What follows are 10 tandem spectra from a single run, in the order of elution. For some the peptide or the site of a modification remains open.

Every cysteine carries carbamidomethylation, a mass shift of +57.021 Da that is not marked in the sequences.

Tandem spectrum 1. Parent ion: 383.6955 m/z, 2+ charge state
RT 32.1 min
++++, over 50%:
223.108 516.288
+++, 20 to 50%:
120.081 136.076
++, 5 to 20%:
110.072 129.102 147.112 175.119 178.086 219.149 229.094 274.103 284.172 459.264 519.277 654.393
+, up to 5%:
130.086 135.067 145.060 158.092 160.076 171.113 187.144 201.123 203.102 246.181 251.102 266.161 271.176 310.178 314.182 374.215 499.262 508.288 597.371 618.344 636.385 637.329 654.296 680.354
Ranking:
- SYGGNLR (0.80)
- anything else (0.20)
Identified fragments:
136.076	immonium Y
158.092	y1-NH3
175.119	y1
223.108	a2
229.094	int. GGN
251.102	b2
271.176	y2-NH3
459.264	y4
499.262	y5-NH3
516.288	y5

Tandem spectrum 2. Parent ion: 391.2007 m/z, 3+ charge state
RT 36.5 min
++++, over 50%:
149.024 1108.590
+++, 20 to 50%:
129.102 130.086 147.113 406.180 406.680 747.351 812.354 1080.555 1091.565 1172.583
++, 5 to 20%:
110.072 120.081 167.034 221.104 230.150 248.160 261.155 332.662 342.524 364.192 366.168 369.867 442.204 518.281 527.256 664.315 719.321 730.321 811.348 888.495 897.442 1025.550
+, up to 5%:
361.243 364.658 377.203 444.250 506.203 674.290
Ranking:
- M[Oxidation]HRPASDITK (0.99)
From protein: Dynein heavy chain at 62B (Dhc62B, Q7KVA7)
Protein positions: 9-18
Protein's organism: Drosophila melanogaster
Residues the ladder does not order: M1-H2, P4-D7
Identified fragments:
110.072	immonium H
129.102	y1-H2O
130.086	y1-NH3
147.113	y1
221.104	b3^2
230.150	y2-H2O
248.160	y2
361.243	y3
369.867	prec-CH4SO^3
377.203	b3-CH4SO
406.180	b7^2
444.250	y8^2
747.351	b7-CH4SO
811.348	b7

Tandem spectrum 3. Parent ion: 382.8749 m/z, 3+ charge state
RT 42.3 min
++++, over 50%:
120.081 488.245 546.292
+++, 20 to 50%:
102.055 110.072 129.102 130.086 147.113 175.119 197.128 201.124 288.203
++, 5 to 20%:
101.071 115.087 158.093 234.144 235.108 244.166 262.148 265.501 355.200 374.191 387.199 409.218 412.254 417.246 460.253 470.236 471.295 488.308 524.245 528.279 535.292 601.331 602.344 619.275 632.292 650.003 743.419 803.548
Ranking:
- TRETLEEIR (0.99)
From protein: Dynein heavy chain at 16F (Dhc16F, Q9VWZ3)
Protein positions: 730-738
Protein's organism: Drosophila melanogaster
Residues the ladder does not order: T1-E3
Identified fragments:
102.055	immonium E
158.093	y1-NH3
175.119	y1
288.203	y2
387.199	b3
417.246	y3
460.253	a4
470.236	b4-H2O
488.245	b4
528.279	y4-H2O
546.292	y4
601.331	b5

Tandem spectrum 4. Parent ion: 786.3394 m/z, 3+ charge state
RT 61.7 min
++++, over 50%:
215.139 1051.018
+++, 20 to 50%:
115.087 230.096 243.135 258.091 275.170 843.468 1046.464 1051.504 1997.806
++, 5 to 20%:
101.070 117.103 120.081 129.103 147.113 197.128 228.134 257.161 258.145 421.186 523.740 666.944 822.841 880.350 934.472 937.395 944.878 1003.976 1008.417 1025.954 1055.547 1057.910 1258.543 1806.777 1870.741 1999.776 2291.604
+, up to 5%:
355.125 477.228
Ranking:
- ELVQQDFFEM[Oxidation]HTNNMSDQK (0.85)
- anything else (0.15)
From protein: Dynein heavy chain at 16F (Dhc16F, Q9VWZ3)
Protein positions: 3948-3966
Protein's organism: Drosophila melanogaster
Residues the ladder does not order: E1-L2, F7-H11, T12-M15, S16-D17
Identified fragments:
101.070	immonium Q
120.081	immonium F
129.103	y1-H2O
147.113	y1
215.139	a2
243.135	b2
257.161	y2-H2O
258.145	y2-NH3
275.170	y2
477.228	y4
822.841	y13^2
880.350	y14^2
937.395	y8
1008.417	y16^2
1870.741	y15-NH3
1997.806	y16-H2O

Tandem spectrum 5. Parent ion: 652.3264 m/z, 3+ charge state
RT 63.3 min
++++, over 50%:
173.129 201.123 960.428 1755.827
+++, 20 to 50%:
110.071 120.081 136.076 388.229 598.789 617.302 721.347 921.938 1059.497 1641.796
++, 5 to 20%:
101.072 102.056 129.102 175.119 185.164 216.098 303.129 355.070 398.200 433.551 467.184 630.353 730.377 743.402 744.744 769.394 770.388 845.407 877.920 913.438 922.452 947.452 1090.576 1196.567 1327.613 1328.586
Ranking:
- LSNTVLMHVDDINDVNR (0.99)
From protein: Cilia- and flagella-associated protein 43 (Dmel\CG17687, Q9VU57)
Protein positions: 1369-1385
Protein's organism: Drosophila melanogaster
Residues the ladder does not order: L1-S2, N3-T4, V5-L6, N13-D14, V15-N16
Identified fragments:
110.071	immonium H
173.129	a2
175.119	y1
201.123	b2
216.098	int. NT
303.129	int. SNT
388.229	y3
398.200	b4-H2O
598.789	y10^2
617.302	y5
730.377	y6
770.388	y13^2
845.407	y7
877.920	y15^2
960.428	y8
1059.497	y9
1196.567	y10
1327.613	y11

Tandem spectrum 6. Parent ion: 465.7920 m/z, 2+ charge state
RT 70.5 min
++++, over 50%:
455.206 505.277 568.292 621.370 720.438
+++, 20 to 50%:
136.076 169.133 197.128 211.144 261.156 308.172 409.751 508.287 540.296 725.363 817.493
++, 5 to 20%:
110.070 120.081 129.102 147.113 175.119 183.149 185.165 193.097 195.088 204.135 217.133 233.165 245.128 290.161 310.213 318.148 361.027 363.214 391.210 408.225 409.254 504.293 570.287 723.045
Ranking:
- LPVIGYLR (0.99)
From protein: Dynein heavy chain at 16F (Dhc16F, Q9VWZ3)
Protein positions: 901-908
Protein's organism: Drosophila melanogaster
Residues the ladder does not order: G5-L7
Identified fragments:
136.076	immonium Y
175.119	y1
183.149	a2
211.144	b2
310.213	b3
409.254	y7^2
508.287	y4
621.370	y5
720.438	y6
817.493	y7
Probably mixed in: HGLM[Oxidation]LVGYPFGGK [z=3] - y1 147.113, b2 195.088, y2 204.135, y3 261.156, b3 308.172, y4 408.225, b4 455.206, y5 505.277, b5 568.292, y7 725.363

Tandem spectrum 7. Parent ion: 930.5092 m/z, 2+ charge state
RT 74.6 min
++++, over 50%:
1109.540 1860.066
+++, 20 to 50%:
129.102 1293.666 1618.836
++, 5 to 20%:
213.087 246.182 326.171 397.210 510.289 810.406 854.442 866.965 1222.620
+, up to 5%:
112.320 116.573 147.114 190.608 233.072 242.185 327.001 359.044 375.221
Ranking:
- KLPDIAIGESNFSLEVK (0.90)
From protein: MIP05510p (CG12973, Q9VP43)
Protein positions: 943-959
Protein's organism: Drosophila melanogaster
Residues the ladder does not order: K1-L2, P3-I5, G8-L14
Identified fragments:
129.102	y1-H2O
147.114	y1
213.087	int. PD
242.185	b2
246.182	y2
326.171	int. LPD
375.221	y3
397.210	int. PDIA
510.289	int. PDIAI
1109.540	y10
1222.620	y11
1293.666	y12
1618.836	y15

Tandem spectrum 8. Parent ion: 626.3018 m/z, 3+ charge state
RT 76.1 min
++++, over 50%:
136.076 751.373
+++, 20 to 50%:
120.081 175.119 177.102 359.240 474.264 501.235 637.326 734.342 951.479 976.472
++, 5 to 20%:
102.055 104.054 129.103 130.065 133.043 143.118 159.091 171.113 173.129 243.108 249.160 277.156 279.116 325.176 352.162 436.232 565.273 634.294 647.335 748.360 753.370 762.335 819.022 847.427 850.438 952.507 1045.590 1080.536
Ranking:
- MFLNQYETVNYDALR (0.99)
From protein: Dynein axonemal heavy chain 7 (Dhc36C, A0A6H2EJG3)
Protein positions: 3607-3621
Protein's organism: Drosophila melanogaster
Residues the ladder does not order: M1-F2, L3-Q5, A13-L14
Identified fragments:
102.055	immonium E
104.054	immonium M
120.081	immonium F
136.076	immonium Y
175.119	y1
243.108	int. NQ
279.116	b2
359.240	y3
474.264	y4
634.294	b5
637.326	y5
734.342	y6-NH3
751.373	y6
850.438	y7
951.479	y8
1080.536	y9

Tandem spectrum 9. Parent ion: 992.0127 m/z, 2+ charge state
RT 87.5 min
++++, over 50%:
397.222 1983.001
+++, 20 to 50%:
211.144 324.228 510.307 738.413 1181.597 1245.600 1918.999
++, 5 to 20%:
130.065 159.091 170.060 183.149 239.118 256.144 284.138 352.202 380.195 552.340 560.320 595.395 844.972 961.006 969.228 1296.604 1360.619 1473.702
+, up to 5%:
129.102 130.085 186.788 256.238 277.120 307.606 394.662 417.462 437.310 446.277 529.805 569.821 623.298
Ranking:
- WPLIIDPQM[Oxidation]QANNWIK (0.90)
Residues the ladder does not order: W1-P2, P7-N12, W14-K16
Identified fragments:
129.102	y1-H2O
130.085	y1-NH3
159.091	immonium W
183.149	int. PL-CO
211.144	int. PL
256.144	a2
284.138	b2
324.228	int. PLI
397.222	b3
437.310	int. PLII
446.277	y3
510.307	b4
552.340	int. PLIID
560.320	y4
623.298	y10^2
738.413	b6
1181.597	y10-CH4SO
1245.600	y10
1360.619	y11
1473.702	y12
1983.001	prec

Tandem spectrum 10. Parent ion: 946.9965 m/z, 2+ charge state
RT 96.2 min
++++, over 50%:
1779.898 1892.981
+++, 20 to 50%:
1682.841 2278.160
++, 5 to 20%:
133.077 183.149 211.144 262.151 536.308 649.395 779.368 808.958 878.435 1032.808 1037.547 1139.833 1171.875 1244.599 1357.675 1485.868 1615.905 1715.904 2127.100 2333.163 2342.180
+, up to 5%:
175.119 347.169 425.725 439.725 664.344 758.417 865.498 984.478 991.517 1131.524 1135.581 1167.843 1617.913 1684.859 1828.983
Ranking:
- LPPEVILM[Oxidation]DYLFVGDR (0.99)
From protein: Dynein, axonemal, heavy chain 3, isoform D (Dnah3, Q9VZ77)
Protein positions: 429-444
Protein's organism: Drosophila melanogaster
Residues the ladder does not order: P3-V5, D9-V13, G14-D15
Identified fragments:
175.119	y1
183.149	a2
211.144	b2
347.169	y3
536.308	b5
649.395	b6
984.478	y8
1131.524	y9
1244.599	y10
1357.675	y11
1682.841	y14
1715.904	y15-CH4SO
1779.898	y15
1892.981	prec

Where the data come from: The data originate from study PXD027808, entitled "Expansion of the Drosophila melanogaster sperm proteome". This one is from Drosophila melanogaster. Experimental condition: strain: w1118; material: sperm from seminal vesicles; time: 7 days old; medium: cornmeal medium. The proteins underwent trypsin digestion. Which instrument? Q Exactive.